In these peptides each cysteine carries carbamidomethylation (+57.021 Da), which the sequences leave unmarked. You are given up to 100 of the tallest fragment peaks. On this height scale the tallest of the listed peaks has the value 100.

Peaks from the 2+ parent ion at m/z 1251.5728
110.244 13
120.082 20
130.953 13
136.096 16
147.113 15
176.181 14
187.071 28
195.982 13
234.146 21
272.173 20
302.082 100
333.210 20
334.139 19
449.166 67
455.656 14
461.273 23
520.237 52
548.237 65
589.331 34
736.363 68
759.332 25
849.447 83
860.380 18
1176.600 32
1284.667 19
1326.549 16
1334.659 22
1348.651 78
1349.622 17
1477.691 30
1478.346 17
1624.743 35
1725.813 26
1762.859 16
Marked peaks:
- y1, 147.113
- y2, 234.146
- y3, 333.210
- y4, 461.273
- y5, 589.331
- y6, 736.363
- y7, 849.447
- y10, 1176.600
- y12, 1348.651
- y13, 1477.691
- y14, 1624.743
- y15, 1725.813
- b2, 187.071
- b3, 334.139
- b4, 449.166
- b5, 548.237
- b12, 1326.549
- y16-64, 1762.859
- b7-18, 759.332
- b8-18, 860.380
- a5, 520.237
- imm F, 120.082
Peptide: GEFDVQTTFEGDNNVLM(+15.99)QQVSK [0.99]
Formula: C106H164N28O40S; Mass error: -2.8 ppm; Matched intensity: 74%; Backbone bonds with an ion: 16 of 21; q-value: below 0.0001; Measured neutral mass: 2501.131 Da

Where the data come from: The sample material stems from Arabidopsis thaliana. Experimental condition: strain: Columbia-0; genotype: wild type. The digesting enzyme was trypsin. For these measurements the instrument was Q Exactive HF and fragmentation was done by HCD.